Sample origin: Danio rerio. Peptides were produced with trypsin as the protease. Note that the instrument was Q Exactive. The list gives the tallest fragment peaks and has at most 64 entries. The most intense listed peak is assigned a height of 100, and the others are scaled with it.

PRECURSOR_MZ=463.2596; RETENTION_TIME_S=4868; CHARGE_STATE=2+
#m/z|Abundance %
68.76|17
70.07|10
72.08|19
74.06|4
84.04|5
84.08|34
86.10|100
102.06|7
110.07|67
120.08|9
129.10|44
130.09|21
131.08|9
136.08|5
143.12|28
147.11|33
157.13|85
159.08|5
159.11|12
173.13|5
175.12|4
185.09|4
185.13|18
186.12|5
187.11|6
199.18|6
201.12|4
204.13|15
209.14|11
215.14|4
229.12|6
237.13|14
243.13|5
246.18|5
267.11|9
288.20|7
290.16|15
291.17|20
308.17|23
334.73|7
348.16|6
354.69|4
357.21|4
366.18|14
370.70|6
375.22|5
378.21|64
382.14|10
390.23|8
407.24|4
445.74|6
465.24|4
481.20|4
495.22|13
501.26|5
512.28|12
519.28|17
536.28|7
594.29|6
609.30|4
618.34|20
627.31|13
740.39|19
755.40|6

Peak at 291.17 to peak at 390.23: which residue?
They sit 99.06 apart, and that matches valine (V) (residue mass 99.07).

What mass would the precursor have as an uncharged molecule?
Taking the proton mass 1.00728 off the m/z and then multiplying by 2 gives 924.505 Da.

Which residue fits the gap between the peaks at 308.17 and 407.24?
The step is 99.07; valine (V) has residue mass 99.07 and matches it.

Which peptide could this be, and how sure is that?
GIHVEVSGK, confident, 99%

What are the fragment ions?
Imm-V (72.08) | Imm-E-18 (84.04) | Imm-K-17 (84.08) | Imm-L/I (86.10) | Imm-E (102.06) | Imm-H (110.07) | y1-18 (129.10) | y1-17 (130.09) | a2 (143.12) | y1 (147.11) | y2-18 (186.12) | y2-17 (187.11) | int(VE-28) (201.12) | y2 (204.13) | int(HV-28) (209.14) | int(VE) (229.12) | int(HV) (237.13) | b3-18 (290.16) | y3 (291.17) | b3 (308.17) | int(HVE-18) (348.16) | int(HVE) (366.18) | y7(2+) (378.21) | y4 (390.23) | b4 (407.24) | int(HVEV) (465.24) | y5-18 (501.26) | y5 (519.28) | b5 (536.28) | y6 (618.34) | y7 (755.40)

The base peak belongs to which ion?
mz=86.10; ion=Imm-L/I; description=the immonium ion of leucine or isoleucine

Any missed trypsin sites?
No missed cleavages.

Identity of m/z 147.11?
m/z 147.11 is identified as y1, representing the last residue (K), charge 1+.